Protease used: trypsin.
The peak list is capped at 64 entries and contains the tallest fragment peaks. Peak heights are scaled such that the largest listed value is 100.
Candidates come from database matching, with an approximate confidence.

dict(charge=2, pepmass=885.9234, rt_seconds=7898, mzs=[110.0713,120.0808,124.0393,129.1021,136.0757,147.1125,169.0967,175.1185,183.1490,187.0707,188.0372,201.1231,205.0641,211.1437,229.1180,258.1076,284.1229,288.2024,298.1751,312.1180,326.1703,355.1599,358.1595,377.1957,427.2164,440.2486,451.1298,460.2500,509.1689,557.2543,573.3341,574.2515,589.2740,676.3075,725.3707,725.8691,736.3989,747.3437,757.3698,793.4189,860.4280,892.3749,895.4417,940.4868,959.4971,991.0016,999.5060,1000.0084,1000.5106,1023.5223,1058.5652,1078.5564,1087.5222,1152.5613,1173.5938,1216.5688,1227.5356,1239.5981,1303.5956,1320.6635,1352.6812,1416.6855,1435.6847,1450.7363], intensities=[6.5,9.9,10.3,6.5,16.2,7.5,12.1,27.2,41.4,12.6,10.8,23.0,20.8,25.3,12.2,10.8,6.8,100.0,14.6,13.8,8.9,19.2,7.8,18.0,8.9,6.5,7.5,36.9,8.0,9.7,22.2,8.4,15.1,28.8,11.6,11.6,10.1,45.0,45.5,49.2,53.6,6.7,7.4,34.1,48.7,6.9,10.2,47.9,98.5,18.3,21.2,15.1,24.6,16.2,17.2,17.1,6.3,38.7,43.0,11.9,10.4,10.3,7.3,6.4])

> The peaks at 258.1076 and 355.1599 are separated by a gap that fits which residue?
Observed difference: 97.0523. Matching residue: proline (P). Residue mass: 97.0528.

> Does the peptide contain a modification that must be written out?
Yes; oxidation on M8.

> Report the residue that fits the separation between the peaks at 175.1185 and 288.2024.
Observed 113.0839, residue mass 113.0841, matched to leucine or isoleucine (L/I).

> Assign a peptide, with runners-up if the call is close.
* ADAPLSEM(ox)FGYIGDLR	near certain

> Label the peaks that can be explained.
imm(F) = 120.0808, imm(Y) = 136.0757, y1 = 175.1185, b2 = 187.0707, b3 = 258.1076, int(DAP) = 284.1229, y2 = 288.2024, int(PLS) = 298.1751, b4 = 355.1599, int(PLSE) = 427.2164, y4 = 460.2500, y5 = 573.3341, int(PLSEM(ox)) = 574.2515, y13-CH4SO++ = 725.3707, y13-CH4SO++ M+1 = 725.8691, y6 = 736.3989, y13++ = 757.3698, y7 = 793.4189, y8 = 940.4868, y9-CH4SO = 1023.5223, y9 = 1087.5222, y10-CH4SO = 1152.5613, y10 = 1216.5688, y11-CH4SO = 1239.5981, y11 = 1303.5956, y12-CH4SO = 1352.6812, y12 = 1416.6855

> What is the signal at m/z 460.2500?
mz=460.2500; ion=y4; description=the last 4 residues (GDLR), charge 1+

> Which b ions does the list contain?
b2, b3 and b4.

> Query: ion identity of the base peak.
m/z 288.2024 is y2: the last 2 residues (LR), charge 1+.

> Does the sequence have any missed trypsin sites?
No, none.